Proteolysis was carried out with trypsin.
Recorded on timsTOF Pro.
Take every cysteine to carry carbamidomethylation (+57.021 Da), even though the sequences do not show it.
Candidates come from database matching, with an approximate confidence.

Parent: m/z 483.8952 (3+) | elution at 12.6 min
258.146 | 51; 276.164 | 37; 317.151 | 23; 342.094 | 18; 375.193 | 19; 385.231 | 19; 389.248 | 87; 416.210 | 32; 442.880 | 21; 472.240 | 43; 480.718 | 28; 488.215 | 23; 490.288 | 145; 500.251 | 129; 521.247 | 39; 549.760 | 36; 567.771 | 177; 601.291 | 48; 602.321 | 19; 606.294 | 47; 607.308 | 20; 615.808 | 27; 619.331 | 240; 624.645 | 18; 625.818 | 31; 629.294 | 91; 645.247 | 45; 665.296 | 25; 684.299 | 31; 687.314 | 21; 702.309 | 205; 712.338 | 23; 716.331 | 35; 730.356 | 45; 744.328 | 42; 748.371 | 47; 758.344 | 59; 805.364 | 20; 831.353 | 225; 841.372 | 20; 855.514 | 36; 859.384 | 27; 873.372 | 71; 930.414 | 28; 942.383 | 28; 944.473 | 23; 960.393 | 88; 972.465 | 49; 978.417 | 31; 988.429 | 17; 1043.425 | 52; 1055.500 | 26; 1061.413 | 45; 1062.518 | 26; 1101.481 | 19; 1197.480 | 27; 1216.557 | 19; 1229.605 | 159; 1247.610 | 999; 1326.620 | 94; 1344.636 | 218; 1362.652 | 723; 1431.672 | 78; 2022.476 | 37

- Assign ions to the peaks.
  y4 490.29; y5 619.33; y6 748.37; y8 978.42; y9^2 567.77; y10 1247.61; y11 1362.65; b6 702.31; b7 831.35; b8 960.39; y2-H2O 258.15; y6-H2O 730.36; y8-H2O^2 480.72; y10-H2O 1229.61; y10-NH3^2 615.81; y11-H2O 1344.64; b6-H2O 684.30; b8-H2O 942.38; b9-H2O 1043.43; int. DLRD 500.25

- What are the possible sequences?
  - SDLRDDEETLEK, very strong

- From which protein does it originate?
  AB hydrolase-1 domain-containing protein (AM588_10004268, A0A0W8D696), residues 41 to 52 (not unique: other genes encoding it, 2).

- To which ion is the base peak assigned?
  The ion y10 accounts for m/z 1247.610: the last 10 residues (LRDDEETLEK), charge 1+.

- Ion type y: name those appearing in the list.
  y4, y5, y6, y8, y9, y10 and y11.